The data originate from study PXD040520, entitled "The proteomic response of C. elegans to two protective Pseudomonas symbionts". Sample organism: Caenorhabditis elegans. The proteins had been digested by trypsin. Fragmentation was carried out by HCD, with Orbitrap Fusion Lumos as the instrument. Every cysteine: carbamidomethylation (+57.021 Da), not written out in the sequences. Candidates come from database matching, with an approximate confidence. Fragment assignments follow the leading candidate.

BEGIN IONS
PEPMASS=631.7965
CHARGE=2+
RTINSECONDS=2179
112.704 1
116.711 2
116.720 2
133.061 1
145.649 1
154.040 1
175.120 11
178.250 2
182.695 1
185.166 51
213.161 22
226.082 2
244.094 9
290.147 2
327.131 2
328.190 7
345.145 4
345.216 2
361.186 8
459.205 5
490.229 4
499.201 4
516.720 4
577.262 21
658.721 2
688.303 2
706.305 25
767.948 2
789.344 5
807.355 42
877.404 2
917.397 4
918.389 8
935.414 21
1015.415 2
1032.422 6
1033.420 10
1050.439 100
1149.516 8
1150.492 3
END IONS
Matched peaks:
y(1)	175.120
a(2)	185.166
b(2)	213.161
int. DQ	244.094
y(2)	290.147
b(3)	328.190
y(6)-NH3++	345.145
y(3)	361.186
y(8)-H2O++	459.205
y(4)	490.229
y(9)-H2O++	516.720
y(5)	577.262
y(6)	706.305
y(7)-H2O	789.344
y(7)	807.355
y(8)-H2O	917.397
y(8)-NH3	918.389
y(8)	935.414
y(9)-H2O	1032.422
y(9)-NH3	1033.420
y(9)	1050.439
y(10)	1149.516
Candidate: LVDQTESEADR
Match confidence: 99%
PTMs: none
Chemical formula: C50H83N15O23
Theoretical neutral mass: 1261.5786 Da
Precursor mass error: -0.1 ppm
Cleavages seen: 10 of 10
From protein: Acetyl-CoA carboxylase (pod-2, H2L0M0)
Organism: Caenorhabditis elegans
Neutral mass: 1261.578 Da